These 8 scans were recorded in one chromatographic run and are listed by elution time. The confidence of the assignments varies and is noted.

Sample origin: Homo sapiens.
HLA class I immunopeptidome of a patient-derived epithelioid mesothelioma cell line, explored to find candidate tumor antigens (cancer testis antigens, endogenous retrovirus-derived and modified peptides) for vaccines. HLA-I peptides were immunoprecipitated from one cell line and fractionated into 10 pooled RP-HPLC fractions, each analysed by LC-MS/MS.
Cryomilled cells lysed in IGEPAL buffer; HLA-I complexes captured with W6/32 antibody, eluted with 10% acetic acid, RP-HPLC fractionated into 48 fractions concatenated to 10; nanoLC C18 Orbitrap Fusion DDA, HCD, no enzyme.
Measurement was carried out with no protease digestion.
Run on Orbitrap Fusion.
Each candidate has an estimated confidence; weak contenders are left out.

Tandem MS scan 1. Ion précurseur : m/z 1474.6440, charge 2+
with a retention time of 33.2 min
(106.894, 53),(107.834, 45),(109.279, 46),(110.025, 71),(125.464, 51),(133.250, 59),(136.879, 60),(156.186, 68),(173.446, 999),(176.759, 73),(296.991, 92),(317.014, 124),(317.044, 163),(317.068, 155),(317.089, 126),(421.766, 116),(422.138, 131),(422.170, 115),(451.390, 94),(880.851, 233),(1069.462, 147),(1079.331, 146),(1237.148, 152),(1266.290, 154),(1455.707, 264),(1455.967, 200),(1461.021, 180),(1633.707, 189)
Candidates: not identified

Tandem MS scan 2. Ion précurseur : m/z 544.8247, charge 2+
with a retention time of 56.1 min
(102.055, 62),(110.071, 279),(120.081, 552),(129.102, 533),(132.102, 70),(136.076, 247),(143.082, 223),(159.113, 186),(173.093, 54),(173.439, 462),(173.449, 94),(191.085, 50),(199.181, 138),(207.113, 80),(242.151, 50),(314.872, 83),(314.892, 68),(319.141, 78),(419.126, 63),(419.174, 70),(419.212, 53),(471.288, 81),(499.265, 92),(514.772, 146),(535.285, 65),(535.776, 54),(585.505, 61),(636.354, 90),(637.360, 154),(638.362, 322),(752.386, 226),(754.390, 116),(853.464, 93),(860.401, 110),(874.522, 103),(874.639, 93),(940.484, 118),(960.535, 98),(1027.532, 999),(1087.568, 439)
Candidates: not identified

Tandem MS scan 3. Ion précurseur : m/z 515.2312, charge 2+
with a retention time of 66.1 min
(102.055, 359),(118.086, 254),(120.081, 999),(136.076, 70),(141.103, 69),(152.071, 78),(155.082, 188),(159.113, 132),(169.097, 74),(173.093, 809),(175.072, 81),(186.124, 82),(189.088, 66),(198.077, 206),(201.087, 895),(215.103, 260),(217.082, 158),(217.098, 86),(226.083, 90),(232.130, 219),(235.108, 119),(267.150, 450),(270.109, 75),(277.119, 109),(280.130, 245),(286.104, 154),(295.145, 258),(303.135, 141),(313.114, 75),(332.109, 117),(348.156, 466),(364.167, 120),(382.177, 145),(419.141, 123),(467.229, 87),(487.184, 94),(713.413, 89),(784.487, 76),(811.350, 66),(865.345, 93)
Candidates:
  AEFFSSENV, fair, 65%
Identified fragments:
(102.055, 359) [immonium E],(118.086, 254) [y1],(120.081, 999) [immonium F],(136.076, 70) [unassigned],(141.103, 69) [unassigned],(152.071, 78) [unassigned],(155.082, 188) [unassigned],(159.113, 132) [unassigned],(169.097, 74) [unassigned],(173.093, 809) [a2],(175.072, 81) [internal-SS],(186.124, 82) [unassigned],(189.088, 66) [internal-SE-CO],(198.077, 206) [unassigned],(201.087, 895) [b2],(215.103, 260) [y2-NH3],(217.082, 158) [internal-SE],(217.098, 86) [internal-FS-H2O],(226.083, 90) [unassigned],(232.130, 219) [y2],(235.108, 119) [internal-FS],(267.150, 450) [internal-FF-CO],(270.109, 75) [unassigned],(277.119, 109) [internal-EF],(280.130, 245) [unassigned],(286.104, 154) [unassigned],(295.145, 258) [internal-FF],(303.135, 141) [unassigned],(313.114, 75) [unassigned],(332.109, 117) [unassigned],(348.156, 466) [b3],(364.167, 120) [internal-FFS-H2O],(382.177, 145) [internal-FFS],(419.141, 123) [unassigned],(467.229, 87) [unassigned],(487.184, 94) [unassigned],(713.413, 89) [unassigned],(784.487, 76) [unassigned],(811.350, 66) [y7-H2O],(865.345, 93) [unassigned]

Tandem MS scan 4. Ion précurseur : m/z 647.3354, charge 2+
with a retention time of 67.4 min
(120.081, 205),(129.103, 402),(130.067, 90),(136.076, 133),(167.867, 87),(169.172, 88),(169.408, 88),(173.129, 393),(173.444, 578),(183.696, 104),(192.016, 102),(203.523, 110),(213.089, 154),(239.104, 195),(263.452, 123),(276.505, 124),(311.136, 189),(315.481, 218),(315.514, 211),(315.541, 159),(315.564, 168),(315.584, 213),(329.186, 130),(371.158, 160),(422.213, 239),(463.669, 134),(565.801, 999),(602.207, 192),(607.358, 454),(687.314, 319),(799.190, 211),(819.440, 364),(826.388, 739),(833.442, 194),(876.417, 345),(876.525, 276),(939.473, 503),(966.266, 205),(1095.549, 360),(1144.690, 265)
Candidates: not identified

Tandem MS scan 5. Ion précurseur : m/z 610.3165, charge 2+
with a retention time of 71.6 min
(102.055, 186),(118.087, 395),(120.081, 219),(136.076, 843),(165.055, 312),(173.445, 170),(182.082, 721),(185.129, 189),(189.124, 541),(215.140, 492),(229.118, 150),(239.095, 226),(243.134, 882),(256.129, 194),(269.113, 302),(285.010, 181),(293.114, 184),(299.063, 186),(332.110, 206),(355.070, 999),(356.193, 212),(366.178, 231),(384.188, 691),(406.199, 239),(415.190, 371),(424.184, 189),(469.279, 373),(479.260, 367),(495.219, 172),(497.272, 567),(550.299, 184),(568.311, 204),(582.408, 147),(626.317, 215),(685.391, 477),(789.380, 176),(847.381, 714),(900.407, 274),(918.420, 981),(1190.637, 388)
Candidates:
  IEYEPGTGALAV, firm, 98%
Mods: none
Mass error: +4.3 ppm
From protein: Calsyntenin-1 (CLSTN1, O94985)
Location: 272-283
Identified fragments:
(102.055, 186) [immonium E],(118.087, 395) [y1],(120.081, 219) [unassigned],(136.076, 843) [immonium Y],(165.055, 312) [unassigned],(173.445, 170) [unassigned],(182.082, 721) [unassigned],(185.129, 189) [unassigned],(189.124, 541) [y2],(215.140, 492) [a2],(229.118, 150) [unassigned],(239.095, 226) [unassigned],(243.134, 882) [b2],(256.129, 194) [internal-PGT],(269.113, 302) [unassigned],(285.010, 181) [unassigned],(293.114, 184) [unassigned],(299.063, 186) [unassigned],(332.110, 206) [unassigned],(355.070, 999) [unassigned],(356.193, 212) [unassigned],(366.178, 231) [unassigned],(384.188, 691) [internal-PGTGA],(406.199, 239) [b3],(415.190, 371) [unassigned],(424.184, 189) [unassigned],(469.279, 373) [unassigned],(479.260, 367) [unassigned],(495.219, 172) [unassigned],(497.272, 567) [internal-PGTGAL],(550.299, 184) [unassigned],(568.311, 204) [unassigned],(582.408, 147) [unassigned],(626.317, 215) [unassigned],(685.391, 477) [y8],(789.380, 176) [unassigned],(847.381, 714) [b8],(900.407, 274) [b9-H2O],(918.420, 981) [b9],(1190.637, 388) [unassigned]

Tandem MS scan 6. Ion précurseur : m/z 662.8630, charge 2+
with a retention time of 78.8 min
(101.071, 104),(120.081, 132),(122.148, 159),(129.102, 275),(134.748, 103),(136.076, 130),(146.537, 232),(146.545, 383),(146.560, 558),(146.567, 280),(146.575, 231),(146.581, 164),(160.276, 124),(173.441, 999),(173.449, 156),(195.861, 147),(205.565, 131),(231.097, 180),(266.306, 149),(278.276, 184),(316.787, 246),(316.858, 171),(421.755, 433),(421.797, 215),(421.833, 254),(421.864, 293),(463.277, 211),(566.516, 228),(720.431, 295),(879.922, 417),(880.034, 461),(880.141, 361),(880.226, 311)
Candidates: none found

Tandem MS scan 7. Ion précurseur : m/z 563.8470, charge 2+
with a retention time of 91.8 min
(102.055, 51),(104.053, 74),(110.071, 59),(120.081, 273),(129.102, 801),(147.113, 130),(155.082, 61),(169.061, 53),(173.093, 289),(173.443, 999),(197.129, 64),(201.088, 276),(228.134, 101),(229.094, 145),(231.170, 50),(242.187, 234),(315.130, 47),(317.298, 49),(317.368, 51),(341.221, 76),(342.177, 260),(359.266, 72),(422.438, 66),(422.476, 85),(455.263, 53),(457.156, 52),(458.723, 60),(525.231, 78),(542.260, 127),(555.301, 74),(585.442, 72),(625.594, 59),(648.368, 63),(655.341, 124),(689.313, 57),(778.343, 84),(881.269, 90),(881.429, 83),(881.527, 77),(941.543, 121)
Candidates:
  AEINNIIKIV, good, 90%
Mods: none
Mass error: +3.3 ppm
Identified fragments:
(102.055, 51) [immonium E],(104.053, 74) [unassigned],(110.071, 59) [unassigned],(120.081, 273) [unassigned],(129.102, 801) [unassigned],(147.113, 130) [unassigned],(155.082, 61) [unassigned],(169.061, 53) [unassigned],(173.093, 289) [a2],(173.443, 999) [unassigned],(197.129, 64) [unassigned],(201.088, 276) [b2],(228.134, 101) [unassigned],(229.094, 145) [unassigned],(231.170, 50) [y2],(242.187, 234) [unassigned],(315.130, 47) [unassigned],(317.298, 49) [unassigned],(317.368, 51) [unassigned],(341.221, 76) [unassigned],(342.177, 260) [unassigned],(359.266, 72) [y3],(422.438, 66) [unassigned],(422.476, 85) [unassigned],(455.263, 53) [unassigned],(457.156, 52) [unassigned],(458.723, 60) [unassigned],(525.231, 78) [b5-NH3],(542.260, 127) [b5],(555.301, 74) [unassigned],(585.442, 72) [y5],(625.594, 59) [unassigned],(648.368, 63) [unassigned],(655.341, 124) [b6],(689.313, 57) [unassigned],(778.343, 84) [unassigned],(881.269, 90) [unassigned],(881.429, 83) [unassigned],(881.527, 77) [unassigned],(941.543, 121) [unassigned]

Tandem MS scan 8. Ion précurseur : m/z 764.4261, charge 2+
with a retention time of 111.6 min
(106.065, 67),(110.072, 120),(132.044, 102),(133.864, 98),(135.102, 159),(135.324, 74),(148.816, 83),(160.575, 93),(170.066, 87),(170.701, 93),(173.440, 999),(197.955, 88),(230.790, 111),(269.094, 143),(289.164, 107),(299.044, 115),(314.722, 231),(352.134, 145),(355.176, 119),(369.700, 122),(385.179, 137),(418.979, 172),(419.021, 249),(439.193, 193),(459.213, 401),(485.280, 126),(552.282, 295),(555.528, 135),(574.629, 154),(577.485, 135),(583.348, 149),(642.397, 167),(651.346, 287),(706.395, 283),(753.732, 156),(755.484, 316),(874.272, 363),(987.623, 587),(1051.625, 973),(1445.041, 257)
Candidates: unidentified